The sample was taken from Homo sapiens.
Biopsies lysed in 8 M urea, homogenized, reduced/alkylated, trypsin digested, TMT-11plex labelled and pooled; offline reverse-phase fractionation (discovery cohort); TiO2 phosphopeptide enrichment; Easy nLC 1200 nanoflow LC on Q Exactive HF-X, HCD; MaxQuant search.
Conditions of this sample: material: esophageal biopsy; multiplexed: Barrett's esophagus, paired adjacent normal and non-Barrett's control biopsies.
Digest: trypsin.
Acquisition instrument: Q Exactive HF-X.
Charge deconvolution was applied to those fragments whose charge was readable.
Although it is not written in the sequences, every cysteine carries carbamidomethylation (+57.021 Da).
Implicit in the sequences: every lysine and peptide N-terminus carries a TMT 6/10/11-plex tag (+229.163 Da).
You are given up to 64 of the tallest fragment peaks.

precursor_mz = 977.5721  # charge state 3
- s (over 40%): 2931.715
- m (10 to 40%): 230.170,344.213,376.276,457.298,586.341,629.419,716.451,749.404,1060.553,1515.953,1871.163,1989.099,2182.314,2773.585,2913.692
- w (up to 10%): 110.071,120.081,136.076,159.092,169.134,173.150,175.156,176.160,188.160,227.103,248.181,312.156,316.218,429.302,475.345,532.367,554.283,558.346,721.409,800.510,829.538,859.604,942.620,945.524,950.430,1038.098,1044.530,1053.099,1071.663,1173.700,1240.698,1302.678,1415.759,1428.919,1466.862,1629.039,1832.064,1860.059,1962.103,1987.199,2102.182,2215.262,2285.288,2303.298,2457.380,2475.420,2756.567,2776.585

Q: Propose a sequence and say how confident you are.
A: NIEYPVDLEISKELLSPGVK, 99%

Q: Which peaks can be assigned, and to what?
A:
imm Y 136.076
intact tag 230.170
int. PVD 312.156
a1+ 316.218
b1+ 344.213
y1+ 376.276
a2+ 429.302
b2+ 457.298
y2+ 475.345
y3+ 532.367
int. PVDLE 554.283
a3+ 558.346
b3+ 586.341
y4+ 629.419
y5+ 716.451
a4+ 721.409
b4+ 749.404
y6+ 829.538
y7+ 942.620
b6+ 945.524
b7+ 1060.553
y8+ 1071.663
b9+ 1302.678
b10+ 1415.759
y9+ 1428.919
y10+ 1515.953
y11+ 1629.039
a12+ 1832.064
b12+ 1860.059
y13+ 1871.163
b13+ 1989.099
b14+ 2102.182
y16+ 2182.314
b15+ 2215.262
b16-NH3+ 2285.288
y18-NH3+ 2457.380

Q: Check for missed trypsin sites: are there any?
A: 1, on the C-terminal side of K12.

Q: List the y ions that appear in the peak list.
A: y1, y2, y3, y4, y5, y6, y7, y8, y9, y10, y11, y13 and y16.

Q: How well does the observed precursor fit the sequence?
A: Using the theoretical m/z of 977.5734, one obtains an error of -1.4 ppm.

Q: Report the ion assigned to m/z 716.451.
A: Peak at m/z 716.451, assigned y5+: the last 5 residues (SPGVK), charge 1+.